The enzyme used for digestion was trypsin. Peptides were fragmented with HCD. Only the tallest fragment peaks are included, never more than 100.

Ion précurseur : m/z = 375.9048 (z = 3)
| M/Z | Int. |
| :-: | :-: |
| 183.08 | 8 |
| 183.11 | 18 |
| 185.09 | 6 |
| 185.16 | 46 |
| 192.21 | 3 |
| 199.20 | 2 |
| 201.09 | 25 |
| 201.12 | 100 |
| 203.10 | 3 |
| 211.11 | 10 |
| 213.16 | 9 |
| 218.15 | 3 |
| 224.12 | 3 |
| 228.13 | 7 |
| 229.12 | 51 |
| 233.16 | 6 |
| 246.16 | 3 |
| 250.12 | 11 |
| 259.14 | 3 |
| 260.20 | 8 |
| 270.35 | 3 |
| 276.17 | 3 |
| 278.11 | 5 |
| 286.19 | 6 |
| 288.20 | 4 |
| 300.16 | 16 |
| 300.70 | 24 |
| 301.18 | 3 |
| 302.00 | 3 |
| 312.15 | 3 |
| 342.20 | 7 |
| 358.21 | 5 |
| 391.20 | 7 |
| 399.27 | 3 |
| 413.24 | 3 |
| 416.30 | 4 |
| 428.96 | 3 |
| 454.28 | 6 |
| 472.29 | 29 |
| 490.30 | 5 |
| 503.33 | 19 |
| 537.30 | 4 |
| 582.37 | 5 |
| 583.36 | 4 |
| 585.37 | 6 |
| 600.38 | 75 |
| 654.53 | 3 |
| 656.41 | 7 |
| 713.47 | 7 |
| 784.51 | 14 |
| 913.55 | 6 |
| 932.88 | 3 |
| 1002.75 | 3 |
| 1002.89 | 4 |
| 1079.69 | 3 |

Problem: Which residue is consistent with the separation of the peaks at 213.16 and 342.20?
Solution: The separation is 129.04, consistent with glutamate (E) at residue mass 129.04.

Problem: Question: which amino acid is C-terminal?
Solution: It is lysine (K).

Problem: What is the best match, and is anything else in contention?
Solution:
1. IVEALPSIRK [0.99]

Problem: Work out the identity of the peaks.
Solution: 185.16 a2; 213.16 b2; 286.19 y2-NH3; 300.16 int. VEA; 300.70 y5^2; 342.20 b3; 399.27 y3-NH3; 413.24 b4; 416.30 y3; 454.28 int. PSIR; 490.30 b9^2; 503.33 y4; 582.37 y5-H2O; 583.36 y5-NH3; 600.38 y5; 713.47 y6; 784.51 y7; 913.55 y8

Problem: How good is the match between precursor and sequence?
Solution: The error is +0.7 ppm relative to the theoretical m/z of 375.9045.

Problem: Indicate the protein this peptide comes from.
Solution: Phosphoglycerate kinase (pgk, Q8KAE1), residues 38 to 47.

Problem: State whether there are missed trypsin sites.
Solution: Uncut after R9; total 1.

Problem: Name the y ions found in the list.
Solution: y3, y4, y5, y6, y7 and y8.